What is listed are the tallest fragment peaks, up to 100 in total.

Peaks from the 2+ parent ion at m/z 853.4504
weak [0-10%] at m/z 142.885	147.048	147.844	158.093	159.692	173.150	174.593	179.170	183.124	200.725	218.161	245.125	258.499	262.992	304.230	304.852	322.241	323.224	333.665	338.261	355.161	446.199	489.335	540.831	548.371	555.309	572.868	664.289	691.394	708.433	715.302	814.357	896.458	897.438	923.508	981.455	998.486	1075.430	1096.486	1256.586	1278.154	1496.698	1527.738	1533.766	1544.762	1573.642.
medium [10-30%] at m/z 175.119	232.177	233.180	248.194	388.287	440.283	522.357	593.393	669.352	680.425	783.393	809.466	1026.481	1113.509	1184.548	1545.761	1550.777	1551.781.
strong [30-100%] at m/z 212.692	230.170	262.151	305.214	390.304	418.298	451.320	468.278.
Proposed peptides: {"[TMTpro]-YSNNNESAAK[TMTpro]": "confident, 99%"}
PTMs: a TMTpro tag on the N-terminus and a TMTpro tag on K10
Elemental formula: C60[13C]14H118N16[15N]4O25
Mass error: -3.8 ppm
Intensity explained: 36%
Bond coverage: 9 of 9
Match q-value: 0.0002
Peak annotations:
m/z 451.320: y_1
m/z 305.214: tag ion
m/z 468.278: b_1
m/z 522.357: y_2
m/z 680.425: y_4
m/z 440.283: a_1
m/z 593.393: y_3
m/z 1184.548: b_8
m/z 783.393: b_4
m/z 669.352: b_3
m/z 1026.481: b_6
m/z 809.466: y_5
m/z 1113.509: b_7
m/z 897.438: b_5
m/z 1096.486: b_7-NH3
m/z 555.309: b_2
m/z 923.508: y_6
m/z 998.486: a_6

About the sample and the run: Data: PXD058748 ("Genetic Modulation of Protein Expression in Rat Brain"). The sample comes from Rattus norvegicus. The sample: material: whole brain. Proteolysis was carried out with trypsin. Instrument: Orbitrap Fusion; fragmentation: HCD.